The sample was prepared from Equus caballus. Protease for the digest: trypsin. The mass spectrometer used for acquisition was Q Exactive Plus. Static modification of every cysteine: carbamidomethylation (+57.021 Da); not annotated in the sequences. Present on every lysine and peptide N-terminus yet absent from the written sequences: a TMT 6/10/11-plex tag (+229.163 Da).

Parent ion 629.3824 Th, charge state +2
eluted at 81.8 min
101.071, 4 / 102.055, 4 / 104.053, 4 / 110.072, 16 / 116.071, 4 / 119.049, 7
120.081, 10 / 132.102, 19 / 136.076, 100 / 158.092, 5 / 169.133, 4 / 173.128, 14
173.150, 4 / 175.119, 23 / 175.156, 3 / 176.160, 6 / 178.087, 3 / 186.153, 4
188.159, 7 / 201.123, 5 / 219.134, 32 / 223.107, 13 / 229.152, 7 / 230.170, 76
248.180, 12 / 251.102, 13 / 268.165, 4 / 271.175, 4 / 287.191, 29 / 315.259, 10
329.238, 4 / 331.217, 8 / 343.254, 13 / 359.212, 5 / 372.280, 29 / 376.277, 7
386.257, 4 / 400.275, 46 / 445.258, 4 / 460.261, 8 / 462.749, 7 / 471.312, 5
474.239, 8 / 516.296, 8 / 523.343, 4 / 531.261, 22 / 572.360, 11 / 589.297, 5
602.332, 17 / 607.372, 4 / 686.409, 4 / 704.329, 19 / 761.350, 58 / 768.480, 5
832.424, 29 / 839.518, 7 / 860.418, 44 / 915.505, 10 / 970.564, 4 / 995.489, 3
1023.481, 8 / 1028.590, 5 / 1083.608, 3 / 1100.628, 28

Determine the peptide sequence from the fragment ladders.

The 2+ precursor ion, m/z 629.3824, has neutral mass 1256.750 Da.

The b series is read from the N-terminus and starts from a proton (1.007):
b1 343.254: +342.247 = L/I with the terminal +229.16
b2 400.275: +57.021 = G
b3 471.312: +71.037 = A
b4 572.360: +101.048 = T
b6 768.480: +196.120 = a gap (could be P + V, in either order)
b7 839.518: +71.038 = A
b8 970.564: +131.046 = M
Between the last b ion and the whole peptide (MH+ - H2O): 269.18 = a gap (could be L/I + R, in either order)

These steps get as far as LGAT[196.120]AM[269.18], leaving the gaps open. Leu and Ile weigh the same, so both are written L.

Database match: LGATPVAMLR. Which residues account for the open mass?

196.120 Da is PV, whose residues add up to 196.121.
269.18 Da is LR, whose residues add up to 269.185.
The peptide's calculated mass is 1256.748 Da.

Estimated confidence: 0.99
Fragment assignments: 104.053: immonium M; 158.092: y1-17; 175.119: y1; 230.170: whole tag; 268.165: PVA internal; 271.175: y2-17; 315.259: a1; 343.254: b1; 372.280: a2; 400.275: b2; 471.312: b3; 572.360: b4; 768.480: b6; 839.518: b7; 915.505: y9; 970.564: b8